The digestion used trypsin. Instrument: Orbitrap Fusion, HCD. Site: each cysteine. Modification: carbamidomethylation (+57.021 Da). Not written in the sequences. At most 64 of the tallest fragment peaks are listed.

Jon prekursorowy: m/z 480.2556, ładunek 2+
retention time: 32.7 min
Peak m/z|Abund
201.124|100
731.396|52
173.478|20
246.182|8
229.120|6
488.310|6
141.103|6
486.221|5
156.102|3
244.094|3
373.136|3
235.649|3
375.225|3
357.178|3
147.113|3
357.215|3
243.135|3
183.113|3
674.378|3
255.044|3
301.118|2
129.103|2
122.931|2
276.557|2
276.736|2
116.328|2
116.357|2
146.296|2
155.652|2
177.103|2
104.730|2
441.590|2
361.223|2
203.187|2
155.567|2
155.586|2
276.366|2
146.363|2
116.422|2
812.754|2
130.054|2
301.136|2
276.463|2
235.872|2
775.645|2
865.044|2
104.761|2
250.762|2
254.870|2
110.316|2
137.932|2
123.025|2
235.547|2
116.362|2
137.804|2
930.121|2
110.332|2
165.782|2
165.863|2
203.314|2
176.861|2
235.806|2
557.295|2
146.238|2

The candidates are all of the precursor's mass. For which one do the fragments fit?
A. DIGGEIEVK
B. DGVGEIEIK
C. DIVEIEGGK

A: DIGGEIEVK.

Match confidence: 0.99
Interpreted peaks: 147.11 is y1; 246.18 is y2; 375.23 is y3; 488.31 is y4; 674.38 is y6; 731.40 is y7; 229.12 is b2; 129.10 is y1-H2O; 357.22 is y3-H2O; 201.12 is a2; 243.14 is internal EI; 244.09 is internal GGE; 357.18 is internal IGGE